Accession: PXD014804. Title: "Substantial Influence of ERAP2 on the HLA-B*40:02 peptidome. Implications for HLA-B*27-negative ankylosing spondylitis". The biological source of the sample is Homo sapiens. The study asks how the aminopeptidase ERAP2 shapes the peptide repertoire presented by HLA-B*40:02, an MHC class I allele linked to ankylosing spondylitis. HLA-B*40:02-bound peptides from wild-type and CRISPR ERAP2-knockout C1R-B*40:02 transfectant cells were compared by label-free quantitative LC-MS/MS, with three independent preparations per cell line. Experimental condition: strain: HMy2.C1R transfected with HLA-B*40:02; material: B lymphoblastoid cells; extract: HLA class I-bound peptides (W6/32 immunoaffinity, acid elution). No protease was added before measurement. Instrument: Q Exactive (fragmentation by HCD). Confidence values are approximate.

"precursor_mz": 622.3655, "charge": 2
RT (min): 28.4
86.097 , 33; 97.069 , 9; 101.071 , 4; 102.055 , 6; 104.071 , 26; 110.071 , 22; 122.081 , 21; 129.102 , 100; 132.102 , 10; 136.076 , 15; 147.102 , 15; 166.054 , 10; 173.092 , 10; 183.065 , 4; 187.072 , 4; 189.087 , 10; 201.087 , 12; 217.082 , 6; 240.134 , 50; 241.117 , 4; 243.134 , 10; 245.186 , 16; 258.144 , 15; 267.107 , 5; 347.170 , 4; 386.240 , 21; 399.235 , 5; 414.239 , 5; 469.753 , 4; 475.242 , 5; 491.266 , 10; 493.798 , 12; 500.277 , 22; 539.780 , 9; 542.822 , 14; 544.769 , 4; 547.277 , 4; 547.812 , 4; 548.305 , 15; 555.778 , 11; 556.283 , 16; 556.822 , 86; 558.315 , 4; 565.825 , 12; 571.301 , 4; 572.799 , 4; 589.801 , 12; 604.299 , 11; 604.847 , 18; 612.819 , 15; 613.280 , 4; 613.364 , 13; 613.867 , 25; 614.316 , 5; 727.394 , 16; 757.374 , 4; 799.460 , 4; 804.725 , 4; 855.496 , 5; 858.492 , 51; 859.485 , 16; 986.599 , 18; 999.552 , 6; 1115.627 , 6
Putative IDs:
- KEKPTSKAELL: 90%
- KEKPSKVSDLI: 5%
Mods: none; Chemical formula: C55H98N14O18; Monoisotopic mass: 1242.7184 Da; Bonds covered: 6 of 10; Observed mass: 1242.716 Da
Interpreted peaks (first sequence):
86.097,imm(L/I)
102.055,imm(E)
132.102,y1
173.092,int AE-28
189.087,int TS
201.087,int AE
240.134,b2-18
241.117,b2-17
243.134,int EL
245.186,y2
258.144,b2
386.240,b3
491.266,b9-18^2
493.798,y9^2
500.277,b9^2
547.812,b10-18^2
548.305,b10-17^2
556.822,b10^2
558.315,y10^2
613.364,precursor-18^2
614.316,int PTSKAE
799.460,b7
858.492,y8
986.599,y9
999.552,b9
1115.627,y10